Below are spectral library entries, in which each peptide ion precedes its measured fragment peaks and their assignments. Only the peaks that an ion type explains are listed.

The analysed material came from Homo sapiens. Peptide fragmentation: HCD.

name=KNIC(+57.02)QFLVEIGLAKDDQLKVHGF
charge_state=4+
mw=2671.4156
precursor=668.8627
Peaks
MZ 791.388 INT 100 "b6"
MZ 120.081 INT 78 "Imm-F"
MZ 714.385 INT 74 "y13++"
MZ 904.472 INT 61 "b7"
MZ 644.320 INT 55 "b5"
MZ 360.167 INT 53 "y3"
MZ 770.929 INT 43 "y14++"
MZ 835.450 INT 35 "y15++"
MZ 884.984 INT 32 "y16++"
MZ 1058.527 INT 30 "y9"
MZ 1132.579 INT 27 "b9"
MZ 1186.624 INT 27 "y10"
MZ 593.816 INT 26 "y10++"
MZ 200.139 INT 24 "internal AK"
MZ 629.333 INT 23 "y11++"
MZ 826.445 INT 22 "y15-H2O++"
MZ 1257.662 INT 20 "y11"
MZ 516.260 INT 18 "b4"
MZ 1003.538 INT 18 "b8"
MZ 242.150 INT 18 "internal QL"
MZ 943.504 INT 18 "y8"
MZ 685.872 INT 16 "y12++"
MZ 396.197 INT 15 "b6++"
MZ 459.235 INT 14 "y4"
MZ 201.123 INT 14 "internal VE-CO"
MZ 229.119 INT 14 "internal VE"
MZ 171.113 INT 14 "internal IG"
MZ 587.331 INT 13 "y5"
MZ 228.134 INT 13 "internal NI"
MZ 322.664 INT 12 "b5++"
MZ 452.737 INT 12 "b7++"
MZ 399.225 INT 9 "internal VEIG"
Probability: 99%

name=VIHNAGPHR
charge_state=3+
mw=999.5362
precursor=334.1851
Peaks
MZ 110.072 INT 100 "Imm-H"
MZ 651.331 INT 95 "y6"
MZ 185.165 INT 56 "a2"
MZ 537.290 INT 52 "y5"
MZ 175.119 INT 38 "y1"
MZ 394.700 INT 35 "y7++"
MZ 466.252 INT 34 "y4"
MZ 409.228 INT 28 "y3"
MZ 634.302 INT 27 "y6-NH3"
MZ 252.108 INT 26 "internal HN"
MZ 251.150 INT 18 "internal IH"
MZ 263.468 INT 18 "y7+++"
MZ 312.178 INT 17 "y2"
MZ 205.119 INT 14 "y3++"
MZ 323.147 INT 6 "internal HNA"
MZ 386.188 INT 5 "y7-NH3++"
MZ 233.629 INT 4 "y4++"
MZ 158.092 INT 4 "y1-NH3"
MZ 235.119 INT 3 "internal PH"
MZ 223.154 INT 2 "internal IH-CO"
Probability: 99%

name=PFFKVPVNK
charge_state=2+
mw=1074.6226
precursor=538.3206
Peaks
MZ 457.277 INT 100 "y4"
MZ 217.134 INT 94 "a2"
MZ 245.129 INT 58 "b2"
MZ 831.509 INT 56 "y7"
MZ 129.103 INT 38 "y1-H2O"
MZ 261.156 INT 36 "y2"
MZ 556.346 INT 30 "y5"
MZ 684.442 INT 25 "y6"
MZ 619.362 INT 22 "b5"
MZ 520.293 INT 18 "b4"
MZ 978.579 INT 18 "y8"
MZ 276.171 INT 16 "internal FK"
MZ 120.081 INT 15 "Imm-F"
MZ 489.793 INT 15 "y8++"
MZ 392.198 INT 15 "b3"
MZ 601.350 INT 13 "b5-H2O"
MZ 147.113 INT 13 "y1"
MZ 244.129 INT 12 "y2-NH3"
MZ 440.250 INT 12 "y4-NH3"
MZ 522.310 INT 10 "internal FFKV"
MZ 311.172 INT 10 "internal PVN"
MZ 439.266 INT 9 "y4-H2O"
MZ 130.087 INT 9 "y1-NH3"
MZ 197.129 INT 8 "internal VP"
MZ 815.483 INT 8 "b7"
MZ 267.150 INT 7 "internal FF-CO"
MZ 169.134 INT 6 "internal VP-CO"
MZ 814.489 INT 6 "y7-NH3"
MZ 243.147 INT 5 "y2-H2O"
MZ 716.412 INT 5 "b6"
MZ 416.261 INT 4 "y7++"
MZ 423.239 INT 4 "internal FFK"
MZ 375.240 INT 4 "internal FKV"
MZ 360.224 INT 3 "y3"
MZ 929.525 INT 3 "b8"
MZ 667.419 INT 3 "y6-NH3"
MZ 529.812 INT 3 "p-NH3++"
MZ 591.364 INT 3 "a5"
MZ 961.549 INT 3 "y8-NH3"
MZ 529.312 INT 3 "p-H2O++"
MZ 358.709 INT 2 "b6++"
MZ 295.144 INT 2 "internal FF"
MZ 410.239 INT 2 "internal VPVN"
Probability: 99%

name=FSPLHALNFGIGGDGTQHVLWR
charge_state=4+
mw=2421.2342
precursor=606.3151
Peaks
MZ 613.306 INT 100 "y11++"
MZ 120.081 INT 84 "Imm-F"
MZ 474.282 INT 40 "y3"
MZ 710.409 INT 35 "y5"
MZ 207.113 INT 35 "a2"
MZ 498.771 INT 27 "y8++"
MZ 573.350 INT 25 "y4"
MZ 1225.602 INT 22 "y11"
MZ 361.198 INT 22 "y2"
MZ 175.119 INT 20 "y1"
MZ 1084.557 INT 20 "b10"
MZ 698.359 INT 19 "y13++"
MZ 584.797 INT 17 "y10++"
MZ 110.071 INT 16 "Imm-H"
MZ 838.466 INT 16 "y6"
MZ 235.107 INT 14 "b2"
MZ 880.465 INT 14 "b8"
MZ 669.848 INT 13 "y12++"
MZ 646.366 INT 13 "internal PLHALN"
MZ 996.536 INT 12 "y8"
MZ 604.301 INT 10 "y11-H2O++"
MZ 159.091 INT 10 "Imm-W"
MZ 185.164 INT 8 "internal VL-CO"
MZ 660.004 INT 8 "y18+++"
MZ 348.203 INT 8 "internal PLH"
MZ 771.891 INT 7 "y14++"
MZ 556.285 INT 7 "y9++"
MZ 209.103 INT 7 "internal HA"
MZ 1067.528 INT 7 "b10-NH3"
MZ 939.514 INT 6 "y7"
MZ 419.240 INT 6 "internal PLHA"
MZ 532.325 INT 6 "internal PLHAL"
MZ 730.051 INT 6 "y20+++"
MZ 213.159 INT 6 "internal VL"
MZ 262.118 INT 5 "internal NF"
MZ 355.708 INT 5 "y5++"
MZ 234.123 INT 5 "internal NF-CO"
MZ 582.301 INT 5 "b5"
MZ 1168.591 INT 5 "y10"
MZ 344.170 INT 5 "y2-NH3"
MZ 821.438 INT 4 "y6-NH3"
MZ 489.767 INT 4 "y8-H2O++"
MZ 885.455 INT 4 "y16++"
MZ 319.139 INT 4 "internal NFG"
MZ 863.444 INT 4 "b8-NH3"
MZ 230.077 INT 4 "internal GGD"
Probability: 99%